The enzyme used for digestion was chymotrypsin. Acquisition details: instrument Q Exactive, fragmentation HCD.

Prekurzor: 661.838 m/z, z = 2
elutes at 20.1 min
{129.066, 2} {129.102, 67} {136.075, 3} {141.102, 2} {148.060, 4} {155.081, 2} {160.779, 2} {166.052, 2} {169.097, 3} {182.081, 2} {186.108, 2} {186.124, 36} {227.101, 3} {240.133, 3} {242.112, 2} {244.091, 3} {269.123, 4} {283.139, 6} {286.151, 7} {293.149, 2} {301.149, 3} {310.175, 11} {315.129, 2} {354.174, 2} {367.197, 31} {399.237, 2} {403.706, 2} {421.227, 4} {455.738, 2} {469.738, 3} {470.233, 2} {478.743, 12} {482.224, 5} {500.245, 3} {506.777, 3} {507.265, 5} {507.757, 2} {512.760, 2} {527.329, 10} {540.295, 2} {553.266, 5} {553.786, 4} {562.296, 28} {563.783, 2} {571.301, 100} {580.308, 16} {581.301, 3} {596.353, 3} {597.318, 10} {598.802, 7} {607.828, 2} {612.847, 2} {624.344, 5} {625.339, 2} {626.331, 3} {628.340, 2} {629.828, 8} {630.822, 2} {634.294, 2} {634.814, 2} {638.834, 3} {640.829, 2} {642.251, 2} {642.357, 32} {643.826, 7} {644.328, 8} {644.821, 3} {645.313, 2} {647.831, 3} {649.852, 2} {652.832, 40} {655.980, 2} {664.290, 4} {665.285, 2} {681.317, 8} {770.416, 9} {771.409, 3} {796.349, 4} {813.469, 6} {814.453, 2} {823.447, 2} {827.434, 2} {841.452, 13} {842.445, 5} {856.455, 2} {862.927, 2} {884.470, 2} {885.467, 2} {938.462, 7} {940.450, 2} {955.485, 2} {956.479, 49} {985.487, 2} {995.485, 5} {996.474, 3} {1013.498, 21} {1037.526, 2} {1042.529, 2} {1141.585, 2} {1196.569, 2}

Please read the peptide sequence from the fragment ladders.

In neutral form, the 2+ precursor at m/z 661.838 has a mass of 1321.661 Da.

y ions: C-terminus first, starting mass water plus a proton (19.018):
y1 182.081: +163.063 = Y
y2 310.175: +128.094 = K
y3 367.197: +57.022 = G
y4 482.224: +115.027 = D
y5 553.266: +71.042 = A
y6 681.317: +128.051 = Q
y7 796.349: +115.032 = D
y9 1037.526: +241.177 = maybe K + L/I; order not shown
MH+ minus the last y ion: 285.14 = maybe E + R, or V + W; order not shown

With a proton (1.007) as the starting point, the b ladder from the N-terminus reads:
b2 286.151: +285.144 = maybe E + R, or V + W; order not shown
b3 399.237: +113.086 = L/I
b4 527.329: +128.092 = K
b5 642.357: +115.028 = D
b6 770.416: +128.059 = Q
b7 841.452: +71.036 = A
b8 956.479: +115.027 = D
b9 1013.498: +57.019 = G
b10 1141.585: +128.087 = K
How far from the last b ion to MH+ minus water? 163.07 = Y

Together the steps give {285.144}LKDQADGKY, with each open stretch written as its mass. L stands for leucine or isoleucine, which have the same mass.

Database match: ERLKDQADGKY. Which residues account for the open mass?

- ER: calculated 285.144, observed 285.144
Total: 1321.663 Da calculated, 1321.661 Da from the precursor.

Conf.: 0.99
Explained peaks:
- b10++, 571.30
- b8, 956.48
- precursor-H2O++, 652.83
- GK internal, 186.12
- b5, 642.36
- y3, 367.20
- b10-H2O++, 562.30
- b9, 1013.50
- b7, 841.45
- b8++, 478.74
- y2, 310.18
- y10++, 597.32
- b4, 527.33
- b6, 770.42
- y6, 681.32
- b2, 286.15
- b8-H2O, 938.46
- y4, 482.22
- y5, 553.27
- b9-H2O, 995.49
- b5-H2O, 624.34
- y6-NH3, 664.29
- b2-NH3, 269.12
- b7++, 421.23
- y7, 796.35
- DGK internal, 301.15
- b9-NH3, 996.47
- DQ internal, 244.09
- immonium Y, 136.08
- b8-H2O++, 469.74
- y9, 1037.53
- y1, 182.08
- b8-NH3++, 470.23
- DQA internal, 315.13
- b10, 1141.59
- b3, 399.24
- y2-NH3, 293.15
- b7-H2O, 823.45